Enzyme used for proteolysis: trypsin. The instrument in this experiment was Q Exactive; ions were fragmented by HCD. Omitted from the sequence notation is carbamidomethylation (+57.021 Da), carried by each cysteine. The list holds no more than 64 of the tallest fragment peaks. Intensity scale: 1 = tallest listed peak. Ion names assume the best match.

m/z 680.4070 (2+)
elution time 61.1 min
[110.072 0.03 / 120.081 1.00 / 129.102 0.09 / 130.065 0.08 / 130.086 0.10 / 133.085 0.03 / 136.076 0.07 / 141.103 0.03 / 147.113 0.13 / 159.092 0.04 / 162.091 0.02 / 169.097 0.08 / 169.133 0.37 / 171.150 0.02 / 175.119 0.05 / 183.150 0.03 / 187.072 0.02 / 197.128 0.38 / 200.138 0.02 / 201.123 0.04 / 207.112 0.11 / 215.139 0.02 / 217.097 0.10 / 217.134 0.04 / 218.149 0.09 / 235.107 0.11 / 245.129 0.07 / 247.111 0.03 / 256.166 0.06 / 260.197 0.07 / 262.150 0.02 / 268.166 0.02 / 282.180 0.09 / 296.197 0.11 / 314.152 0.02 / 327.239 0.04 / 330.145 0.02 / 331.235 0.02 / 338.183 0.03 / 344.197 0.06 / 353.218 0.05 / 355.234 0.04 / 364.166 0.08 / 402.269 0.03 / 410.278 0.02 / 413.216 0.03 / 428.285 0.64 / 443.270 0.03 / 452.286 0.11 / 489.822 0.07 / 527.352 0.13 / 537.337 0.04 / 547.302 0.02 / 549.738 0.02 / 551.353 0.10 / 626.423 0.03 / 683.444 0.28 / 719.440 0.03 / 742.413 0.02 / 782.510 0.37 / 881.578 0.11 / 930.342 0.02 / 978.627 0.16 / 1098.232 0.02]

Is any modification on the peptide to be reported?
None.

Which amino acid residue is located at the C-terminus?
That is lysine (K).

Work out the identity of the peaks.
147.113	y1
260.197	y2
331.235	y3
428.285	y4
527.352	y5
626.423	y6
683.444	y7
782.510	y8
881.578	y9
978.627	y10
489.822	y10²⁺
235.107	b2
129.102	y1-H2O
130.086	y1-NH3
410.278	y4-H2O
217.097	b2-H2O
364.166	b3-H2O
207.112	a2
141.103	int(PA-CO)
169.097	int(PA)
169.133	int(PV-CO)
197.128	int(PV)
217.134	int(FP-CO)
245.129	int(FP)
256.166	int(VVG)
268.166	int(VPA)
282.180	int(PAI)
296.197	int(PVV)
344.197	int(FPV)
353.218	int(PVVG)
355.234	int(VVGV)
452.286	int(PVVGV)
551.353	int(PVVGVV)
120.081	Imm-F

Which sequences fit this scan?
1) FSFPVVGVVPAIK	near certain

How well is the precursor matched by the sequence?
The m/z calculates to 680.4054, so the error is +2.4 ppm.

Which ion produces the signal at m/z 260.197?
m/z 260.197 = y2; the last 2 residues (IK), charge 1+.